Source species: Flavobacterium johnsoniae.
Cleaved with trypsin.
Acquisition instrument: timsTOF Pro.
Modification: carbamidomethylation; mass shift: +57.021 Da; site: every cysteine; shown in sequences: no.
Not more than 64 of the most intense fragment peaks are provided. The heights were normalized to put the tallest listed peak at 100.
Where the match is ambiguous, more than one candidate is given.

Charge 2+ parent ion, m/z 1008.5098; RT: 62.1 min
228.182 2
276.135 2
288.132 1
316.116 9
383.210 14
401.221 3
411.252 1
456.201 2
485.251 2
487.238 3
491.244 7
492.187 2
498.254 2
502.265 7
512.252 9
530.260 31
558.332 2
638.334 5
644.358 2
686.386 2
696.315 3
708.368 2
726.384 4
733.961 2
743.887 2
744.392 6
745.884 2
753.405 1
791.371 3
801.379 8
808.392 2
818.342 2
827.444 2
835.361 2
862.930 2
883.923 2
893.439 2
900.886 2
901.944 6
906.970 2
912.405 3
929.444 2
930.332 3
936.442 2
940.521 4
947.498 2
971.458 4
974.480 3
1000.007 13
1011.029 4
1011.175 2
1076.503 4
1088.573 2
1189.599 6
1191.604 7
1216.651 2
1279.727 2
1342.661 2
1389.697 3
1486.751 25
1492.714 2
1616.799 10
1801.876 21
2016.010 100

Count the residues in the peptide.
16 residues.

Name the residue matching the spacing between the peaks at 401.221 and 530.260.
It works out to 129.039, which fits glutamate (E) (residue mass 129.043).

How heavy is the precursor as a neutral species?
It comes to 2015.005 Da, via (m/z − 1.00728) × 2.

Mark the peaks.
  491.244 y4
  801.379 y6 +YF
  929.444 y7 +Q
  1076.503 y8 +F
  1189.599 y9 +L
  1389.697 y11 +SI
  1486.751 y12 +P
  743.887 y12^2+
  808.392 y13^2+ +E
  1801.876 y14 +W
  401.221 b3 +ITW
  530.260 b4 +E
  827.444 b7 +PSI
  940.521 b8 +L
  912.405 y7-NH3
  383.210 b3-H2O
  512.252 b4-H2O
  502.265 a4
  1000.007 precursor-NH3^2+
  2016.010 precursor
  276.135 internal FQ
  288.132 internal TW
  558.332 internal PSILF
  686.386 internal PSILFQ

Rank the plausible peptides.
ITWEPSILFQYFDQTK
Probability correct: 0.99

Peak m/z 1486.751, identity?
It is y12 at m/z 1486.751: the last 12 residues (PSILFQYFDQTK), charge 1+.

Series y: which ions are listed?
y4, y6, y7, y8, y9, y11, y12, y13 and y14.

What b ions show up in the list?
b3, b4, b7 and b8.